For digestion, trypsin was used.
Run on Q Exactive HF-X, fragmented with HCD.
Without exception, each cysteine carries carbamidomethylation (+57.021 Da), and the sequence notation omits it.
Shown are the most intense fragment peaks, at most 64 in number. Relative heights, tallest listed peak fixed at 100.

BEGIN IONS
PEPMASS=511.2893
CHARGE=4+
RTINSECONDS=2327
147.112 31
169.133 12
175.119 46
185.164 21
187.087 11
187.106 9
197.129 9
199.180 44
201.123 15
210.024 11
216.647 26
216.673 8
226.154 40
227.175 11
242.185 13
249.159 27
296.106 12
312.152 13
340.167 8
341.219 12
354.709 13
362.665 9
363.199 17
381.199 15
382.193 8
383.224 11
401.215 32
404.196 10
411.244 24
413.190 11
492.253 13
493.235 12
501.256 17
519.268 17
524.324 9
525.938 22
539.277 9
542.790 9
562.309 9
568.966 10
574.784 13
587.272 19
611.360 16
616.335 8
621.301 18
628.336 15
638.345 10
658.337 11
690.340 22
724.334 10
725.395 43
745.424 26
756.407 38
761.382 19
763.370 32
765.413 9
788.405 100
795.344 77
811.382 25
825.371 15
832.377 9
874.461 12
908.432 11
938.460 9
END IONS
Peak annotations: y1 175.119; b2 242.185; internal-PVD 312.152; internal-QVI 341.219; y5^2+ 362.665; y6^2+ 413.190; y8^2+ 519.268; y13^3+ 525.938; internal-PVDVQ 539.277; y9-17^2+ 574.784; y4 587.272; internal-PVDVQV 638.345; y11^2+ 690.340; y5 724.334; y13-64^2+ 756.407; y6-64 761.382; y13^2+ 788.405; y6 825.371; y7-64 874.461; y7 938.460
Sequence: IKPKPVDVQVITHHM[Oxidation]QR (confidence 0.98)
Modified residues: oxidation on M15 | Formula: C90H152N28O24S | Calculated mass: 2041.1255 Da | Mass error: +1.3 ppm | Bonds covered: 9 of 16 | Precursor neutral mass: 2041.128 Da